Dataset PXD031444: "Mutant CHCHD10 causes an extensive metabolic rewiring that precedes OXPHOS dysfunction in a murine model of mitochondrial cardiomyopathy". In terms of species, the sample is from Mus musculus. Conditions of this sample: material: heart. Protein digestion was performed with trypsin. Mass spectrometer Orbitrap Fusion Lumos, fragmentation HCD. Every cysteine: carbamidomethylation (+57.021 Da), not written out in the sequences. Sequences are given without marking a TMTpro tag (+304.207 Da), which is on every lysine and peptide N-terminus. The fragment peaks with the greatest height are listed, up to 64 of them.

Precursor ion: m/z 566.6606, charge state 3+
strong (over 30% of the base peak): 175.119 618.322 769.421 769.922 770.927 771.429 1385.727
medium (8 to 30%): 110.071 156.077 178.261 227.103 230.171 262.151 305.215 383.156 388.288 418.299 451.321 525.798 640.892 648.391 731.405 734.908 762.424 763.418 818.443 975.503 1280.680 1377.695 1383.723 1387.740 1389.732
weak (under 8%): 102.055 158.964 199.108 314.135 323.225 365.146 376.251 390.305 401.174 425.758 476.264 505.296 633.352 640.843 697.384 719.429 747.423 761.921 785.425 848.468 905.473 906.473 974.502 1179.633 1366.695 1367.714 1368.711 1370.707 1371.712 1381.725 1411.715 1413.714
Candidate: ITEAEKNER
P(correct): 0.99
Close rivals: none close
Mods: only the fixed ones; Mass error: -0.3 ppm; Cleavages seen: 7 of 8; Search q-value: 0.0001; Organism: Mus musculus; Measured neutral mass: 1696.960 Da
Explained peaks: 175.119 -> y1 | 305.215 -> cleaved tag | 418.299 -> b1 | 648.391 -> b3 | 1280.680 -> y8 | 525.798 -> y6++ | 640.892 -> b6++ | 640.843 -> y8++ | 719.429 -> b4 | 390.305 -> a1 | 102.055 -> imm. E | 425.758 -> y4++ | 401.174 -> y3-NH3 | 1179.633 -> y7 | 848.468 -> b5